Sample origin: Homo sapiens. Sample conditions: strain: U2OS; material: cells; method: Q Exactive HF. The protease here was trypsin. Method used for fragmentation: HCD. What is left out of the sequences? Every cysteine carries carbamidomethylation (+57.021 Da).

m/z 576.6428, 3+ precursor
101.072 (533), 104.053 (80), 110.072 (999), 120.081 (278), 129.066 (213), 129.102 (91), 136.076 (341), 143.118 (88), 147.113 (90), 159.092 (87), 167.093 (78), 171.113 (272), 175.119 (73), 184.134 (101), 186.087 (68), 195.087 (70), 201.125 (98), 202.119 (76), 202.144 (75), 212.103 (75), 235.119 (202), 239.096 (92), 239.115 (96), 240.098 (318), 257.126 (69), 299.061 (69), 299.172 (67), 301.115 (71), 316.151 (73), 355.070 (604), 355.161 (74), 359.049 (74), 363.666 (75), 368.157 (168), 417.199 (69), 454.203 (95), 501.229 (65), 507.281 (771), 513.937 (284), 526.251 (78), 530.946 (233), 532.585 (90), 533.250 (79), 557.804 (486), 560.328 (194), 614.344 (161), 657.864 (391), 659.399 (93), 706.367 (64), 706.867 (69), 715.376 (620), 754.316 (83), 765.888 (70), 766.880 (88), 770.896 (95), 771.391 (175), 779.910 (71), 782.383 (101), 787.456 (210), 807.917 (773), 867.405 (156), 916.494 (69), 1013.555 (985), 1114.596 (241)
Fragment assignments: 101.072 imm Q | 129.102 y1-H2O | 143.118 a2 | 147.113 y1 | 159.092 imm W | 171.113 b2 | 186.087 GQ internal | 201.125 SL internal | 299.172 b3 | 301.115 GQD internal | 316.151 DSL internal | 355.161 PEQ internal | 417.199 DSLT internal | 501.229 b5 | 507.281 y8^2+ | 557.804 y9^2+ | 560.328 y4 | 614.344 y10^2+ | 657.864 y11^2+ | 659.399 y5 | 706.367 y12-H2O^2+ | 706.867 y12-NH3^2+ | 770.896 y13-NH3^2+ | 771.391 y13-NH3^2+ isotope | 787.456 y6 | 807.917 y14^2+ | 916.494 y7 | 1013.555 y8 | 1114.596 y9
Proposed peptides:
1. LGQDSLTPEQVAWRK - high
Modified residues: none; Precursor neutral mass: 1726.907 Da